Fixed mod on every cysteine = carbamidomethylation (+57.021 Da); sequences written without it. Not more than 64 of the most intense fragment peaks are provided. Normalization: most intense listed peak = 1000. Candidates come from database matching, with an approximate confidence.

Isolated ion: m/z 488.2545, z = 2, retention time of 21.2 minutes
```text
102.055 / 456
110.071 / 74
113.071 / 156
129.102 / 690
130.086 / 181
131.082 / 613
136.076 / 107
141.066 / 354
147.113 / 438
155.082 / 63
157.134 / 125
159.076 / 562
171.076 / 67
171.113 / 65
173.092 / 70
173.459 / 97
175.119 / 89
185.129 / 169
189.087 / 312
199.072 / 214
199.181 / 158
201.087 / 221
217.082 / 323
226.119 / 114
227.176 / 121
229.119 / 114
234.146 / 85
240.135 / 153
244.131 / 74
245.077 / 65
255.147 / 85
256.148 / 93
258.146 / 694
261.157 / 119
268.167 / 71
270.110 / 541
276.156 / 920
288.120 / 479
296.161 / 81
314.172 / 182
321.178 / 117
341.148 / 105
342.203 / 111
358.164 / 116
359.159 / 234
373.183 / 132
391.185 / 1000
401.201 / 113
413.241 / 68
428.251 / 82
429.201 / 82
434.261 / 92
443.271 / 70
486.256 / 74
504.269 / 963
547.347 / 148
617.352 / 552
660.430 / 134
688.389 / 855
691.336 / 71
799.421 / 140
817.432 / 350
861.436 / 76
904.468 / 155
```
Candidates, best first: {"ASEAIIDEK": "near certain, 99%"}
Modifications: none
Chemical formula: C41H70N10O17
Calculated mass: 974.4920 Da
Precursor mass error: +2.5 ppm
Matched intensity: 83%
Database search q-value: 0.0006
From protein: Multifunctional fusion protein (msrB, D5RDT2)
Location: 340-348
Taxon: Fusobacterium nucleatum
Measured neutral mass: 974.494 Da
Matched peaks:
* 102.06 = Imm-E
* 129.10 = y1-H2O
* 130.09 = y1-NH3
* 131.08 = a2
* 141.07 = b2-H2O
* 147.11 = y1
* 157.13 = int. AI-CO
* 159.08 = b2
* 173.09 = int. EA-CO
* 185.13 = int. AI
* 189.09 = int. SE-CO
* 199.07 = int. SE-H2O
* 199.18 = int. II-CO
* 201.09 = int. EA
* 217.08 = int. SE
* 227.18 = int. II
* 229.12 = int. ID
* 245.08 = int. DE
* 258.15 = y2-H2O
* 270.11 = b3-H2O
* 276.16 = y2
* 288.12 = b3
* 296.16 = int. EAI-H2O
* 314.17 = int. EAI
* 341.15 = b4-H2O
* 342.20 = int. IID
* 358.16 = int. IDE
* 359.16 = b4
* 391.19 = y3
* 413.24 = int. AIID
* 486.26 = y4-H2O
* 504.27 = y4
* 617.35 = y5
* 688.39 = y6
* 799.42 = y7-H2O
* 817.43 = y7
* 904.47 = y8

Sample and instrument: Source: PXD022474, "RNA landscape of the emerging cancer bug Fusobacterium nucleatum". Sample species: Fusobacterium nucleatum subsp. nucleatum ATCC 23726. The sample: strain: ATCC 23726. Peptides were produced with trypsin as the protease. Instrument used: Orbitrap Fusion. Fragmentation used: HCD.